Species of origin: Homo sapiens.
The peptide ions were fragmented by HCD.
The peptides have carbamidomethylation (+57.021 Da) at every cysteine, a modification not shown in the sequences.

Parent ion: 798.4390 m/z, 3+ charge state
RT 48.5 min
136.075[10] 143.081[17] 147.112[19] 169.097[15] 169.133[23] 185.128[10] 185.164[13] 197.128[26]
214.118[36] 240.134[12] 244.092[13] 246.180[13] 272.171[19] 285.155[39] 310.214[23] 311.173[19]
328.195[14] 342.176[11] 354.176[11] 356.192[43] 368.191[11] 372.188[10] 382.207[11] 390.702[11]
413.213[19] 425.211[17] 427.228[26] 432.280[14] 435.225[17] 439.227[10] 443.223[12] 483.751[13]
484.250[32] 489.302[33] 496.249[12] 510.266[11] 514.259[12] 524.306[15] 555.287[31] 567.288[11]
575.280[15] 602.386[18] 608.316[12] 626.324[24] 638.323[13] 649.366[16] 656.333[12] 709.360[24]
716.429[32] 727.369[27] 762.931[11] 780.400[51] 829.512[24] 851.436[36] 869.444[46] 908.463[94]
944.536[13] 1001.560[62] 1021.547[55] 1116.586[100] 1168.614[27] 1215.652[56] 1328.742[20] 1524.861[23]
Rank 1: AAAAAAGAATAAPVLVDGDLNLGSVVK
Reliability: 0.99
Mods: none | Chemical formula: C104H177N29O35 | Precursor error: -0.4 ppm | Intensity explained: 67% | Bonds covered: 22 of 26 | Protein's organism: Homo sapiens | Neutral mass: 2392.295 Da | Residues the ladder does not order: P13-V14, S24-V25
Peak labels:
136.075[10][?] 143.081[17][b2] 147.112[19][y1] 169.097[15][int AP] 169.133[23][int PV-CO] 185.128[10][?] 185.164[13][?] 197.128[26][int PV]
214.118[36][b3] 240.134[12][int AAP] 244.092[13][?] 246.180[13][y2] 272.171[19][?] 285.155[39][b4] 310.214[23][int PVL] 311.173[19][?]
328.195[14][a5] 342.176[11][?] 354.176[11][?] 356.192[43][b5] 368.191[11][?] 372.188[10][int NLGS] 382.207[11][?] 390.702[11][?]
413.213[19][?] 425.211[17][?] 427.228[26][b6] 432.280[14][y4] 435.225[17][?] 439.227[10][?] 443.223[12][?] 483.751[13][?]
484.250[32][b7] 489.302[33][y5] 496.249[12][?] 510.266[11][?] 514.259[12][?] 524.306[15][int PVLVD] 555.287[31][b8] 567.288[11][?]
575.280[15][?] 602.386[18][y6] 608.316[12][b9-H2O] 626.324[24][b9] 638.323[13][?] 649.366[16][?] 656.333[12][?] 709.360[24][b10-H2O]
716.429[32][y7] 727.369[27][b10] 762.931[11][y15^2] 780.400[51][b11-H2O] 829.512[24][y8] 851.436[36][b12-H2O] 869.444[46][b12] 908.463[94][?]
944.536[13][y9] 1001.560[62][y10] 1021.547[55][?] 1116.586[100][y11] 1168.614[27][?] 1215.652[56][y12] 1328.742[20][y13] 1524.861[23][y15]